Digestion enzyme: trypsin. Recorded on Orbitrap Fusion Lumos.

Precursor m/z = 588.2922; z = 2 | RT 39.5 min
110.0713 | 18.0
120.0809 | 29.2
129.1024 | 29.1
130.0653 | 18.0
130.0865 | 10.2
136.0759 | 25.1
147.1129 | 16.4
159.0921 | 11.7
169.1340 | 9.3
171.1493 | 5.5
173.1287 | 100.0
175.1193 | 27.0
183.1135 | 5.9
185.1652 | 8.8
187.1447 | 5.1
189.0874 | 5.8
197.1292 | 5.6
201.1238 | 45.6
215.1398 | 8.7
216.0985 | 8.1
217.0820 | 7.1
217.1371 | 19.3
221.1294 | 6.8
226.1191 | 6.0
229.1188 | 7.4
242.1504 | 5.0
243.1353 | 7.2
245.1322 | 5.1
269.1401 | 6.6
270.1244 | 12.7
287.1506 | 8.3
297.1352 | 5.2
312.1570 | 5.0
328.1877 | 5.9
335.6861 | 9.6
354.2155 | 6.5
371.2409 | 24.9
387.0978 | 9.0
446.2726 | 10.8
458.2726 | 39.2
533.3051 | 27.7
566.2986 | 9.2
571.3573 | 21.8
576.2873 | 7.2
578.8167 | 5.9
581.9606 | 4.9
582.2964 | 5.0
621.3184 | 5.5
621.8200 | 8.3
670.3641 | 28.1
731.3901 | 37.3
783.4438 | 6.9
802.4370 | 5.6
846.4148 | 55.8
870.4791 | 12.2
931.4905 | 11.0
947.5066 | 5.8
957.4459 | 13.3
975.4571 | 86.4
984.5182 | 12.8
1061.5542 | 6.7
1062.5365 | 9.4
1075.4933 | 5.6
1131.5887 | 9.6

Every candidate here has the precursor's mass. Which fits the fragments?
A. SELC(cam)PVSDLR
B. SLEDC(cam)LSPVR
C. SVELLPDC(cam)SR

B, namely SLEDC(cam)LSPVR.

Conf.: confident, 99%
Interpreted peaks:
* 175.1193 = y1
* 371.2409 = y3
* 458.2726 = y4
* 571.3573 = y5
* 731.3901 = y6
* 846.4148 = y7
* 975.4571 = y8
* 201.1238 = b2
* 354.2155 = y3-NH3
* 957.4459 = y8-H2O
* 183.1135 = b2-H2O
* 312.1570 = b3-H2O
* 173.1287 = a2
* 169.1340 = int. PV-CO
* 197.1292 = int. PV
* 215.1398 = int. LE-CO
* 243.1353 = int. LE